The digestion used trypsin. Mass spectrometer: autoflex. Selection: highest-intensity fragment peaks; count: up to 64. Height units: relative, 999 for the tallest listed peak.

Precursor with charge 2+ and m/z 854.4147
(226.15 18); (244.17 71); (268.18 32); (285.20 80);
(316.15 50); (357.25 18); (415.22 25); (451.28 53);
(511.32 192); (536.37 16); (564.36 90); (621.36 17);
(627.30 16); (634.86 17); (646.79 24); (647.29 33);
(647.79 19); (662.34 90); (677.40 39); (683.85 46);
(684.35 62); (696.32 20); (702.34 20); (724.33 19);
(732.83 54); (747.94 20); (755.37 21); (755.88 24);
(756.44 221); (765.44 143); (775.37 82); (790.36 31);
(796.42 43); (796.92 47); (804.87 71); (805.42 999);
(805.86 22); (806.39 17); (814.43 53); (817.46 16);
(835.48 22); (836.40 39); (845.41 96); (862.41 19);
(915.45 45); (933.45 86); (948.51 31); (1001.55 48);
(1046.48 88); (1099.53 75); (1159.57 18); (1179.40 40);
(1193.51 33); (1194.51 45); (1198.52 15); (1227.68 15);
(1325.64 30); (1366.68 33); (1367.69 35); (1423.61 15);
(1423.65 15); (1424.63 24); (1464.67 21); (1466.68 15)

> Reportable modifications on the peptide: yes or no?
Yes. To be listed: phosphorylation on S4 and phosphorylation on S10.

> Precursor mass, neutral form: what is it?
First m/z − 1.00728, then × 2: 1706.815 Da.

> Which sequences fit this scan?
KRPS(ph)LPSSPS(ph)PGLPK
Estimated confidence: 0.99

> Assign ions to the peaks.
m/z 244.17: y2 +PK
m/z 357.25: y3 +L
m/z 511.32: y5 +PG
m/z 775.37: y7 +PS(ph)
m/z 862.41: y8 +S
m/z 1046.48: y10 +PS
m/z 1159.57: y11 +L
m/z 1423.61: y13 +PS(ph)
m/z 790.36: y14^2 +R
m/z 285.20: b2 +KR
m/z 662.34: b5 +PS(ph)L
m/z 933.45: b8 +PSS
m/z 647.79: b11^2 +PS(ph)P
m/z 1464.67: b13 +GL
m/z 732.83: b13^2
m/z 226.15: y2-18
m/z 677.40: y7-98
m/z 948.51: y10-98
m/z 1325.64: y13-98
m/z 268.18: b2-17
m/z 451.28: b4-98
m/z 564.36: b5-98
m/z 835.48: b8-98
m/z 915.45: b8-18
m/z 1099.53: b10-98
m/z 627.30: b12-98^2
m/z 1366.68: b13-98
m/z 683.85: b13-98^2
m/z 724.33: b13-17^2
m/z 805.42: p-98^2
m/z 845.41: p-18^2
m/z 684.35: b13-98^2 iso1
m/z 1367.69: b13-98 iso1

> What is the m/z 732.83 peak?
At m/z 732.83 the ion is b13^2, which denotes the first 13 residues (KRPSLPSSPSPGL), charge 2+.

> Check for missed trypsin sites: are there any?
1, C-terminal to K1.

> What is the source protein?
Transforming growth factor beta-1-induced transcript 1 protein (TGFB1I1, O43294), residues 134 to 148.

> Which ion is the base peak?
m/z 805.42 represents p-98^2, namely the whole peptide after loss of phosphoric acid.